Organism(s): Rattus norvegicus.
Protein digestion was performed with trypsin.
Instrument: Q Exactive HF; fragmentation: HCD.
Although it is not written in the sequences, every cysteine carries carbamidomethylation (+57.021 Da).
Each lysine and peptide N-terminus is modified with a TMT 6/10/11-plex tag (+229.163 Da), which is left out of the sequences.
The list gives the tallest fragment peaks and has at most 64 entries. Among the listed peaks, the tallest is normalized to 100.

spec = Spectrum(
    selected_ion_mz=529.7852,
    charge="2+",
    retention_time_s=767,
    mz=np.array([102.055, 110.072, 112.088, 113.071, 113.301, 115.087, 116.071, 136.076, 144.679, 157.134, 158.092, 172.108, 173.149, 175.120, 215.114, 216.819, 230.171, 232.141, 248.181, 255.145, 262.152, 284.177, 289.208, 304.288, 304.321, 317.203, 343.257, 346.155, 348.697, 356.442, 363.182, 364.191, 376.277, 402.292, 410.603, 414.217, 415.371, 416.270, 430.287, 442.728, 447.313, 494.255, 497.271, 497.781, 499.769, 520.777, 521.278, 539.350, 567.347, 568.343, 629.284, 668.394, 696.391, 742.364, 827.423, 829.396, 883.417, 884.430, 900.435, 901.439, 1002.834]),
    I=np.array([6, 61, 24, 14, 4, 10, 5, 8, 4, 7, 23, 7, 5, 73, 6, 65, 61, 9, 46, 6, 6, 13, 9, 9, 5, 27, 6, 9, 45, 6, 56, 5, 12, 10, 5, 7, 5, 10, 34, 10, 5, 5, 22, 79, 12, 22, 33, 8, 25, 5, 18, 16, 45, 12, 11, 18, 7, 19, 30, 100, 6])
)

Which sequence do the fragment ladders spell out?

The precursor is at m/z 529.7852, its charge is 2+, and its neutral mass is 1057.556 Da.

The y-ion series, read from the C-terminus, with a start of 19.018 (water plus a proton):
y1 175.120: +156.102 = R
y2 232.141: +57.021 = G
y3 363.182: +131.041 = M
y5 629.284: +266.102 = a gap that could be E + H
y6 742.364: +113.080 = L/I
End of the y ladder to MH+: 316.20 = S with the terminal +229.16

b ladder from the N-terminus, baseline proton = 1.007:
b1 317.203: +316.196 = S with the terminal +229.16
b2 430.287: +113.084 = L/I
b3 567.347: +137.060 = H
b4 696.391: +129.044 = E
b5 827.423: +131.032 = M
The last b ion falls 213.13 short of MH+ minus water, which corresponds to a gap that could be G + R, or N + V

Sequence matched: SLHEMGR (theoretical mass 1057.554 Da). The masses do not tell L from I, so that choice is not read from the ladders.

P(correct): 99%
Peak identities: 175.120 [y1 +R] | 232.141 [y2 +G] | 363.182 [y3 +M] | 629.284 [y5 +HE] | 742.364 [y6 +L] | 317.203 [b1 +S] | 430.287 [b2 +L] | 567.347 [b3 +H] | 696.391 [b4 +E] | 348.697 [b4++] | 827.423 [b5 +M] | 414.217 [b5++] | 442.728 [b6++ +G] | 158.092 [y1-NH3] | 215.114 [y2-NH3] | 346.155 [y3-NH3] | 289.208 [a1] | 402.292 [a2] | 539.350 [a3] | 668.394 [a4] | 520.777 [precursor-H2O++] | 521.278 [precursor-NH3++] | 102.055 [E immonium] | 110.072 [H immonium] | 112.088 [R-NH3 immonium] | 230.171 [cleaved tag]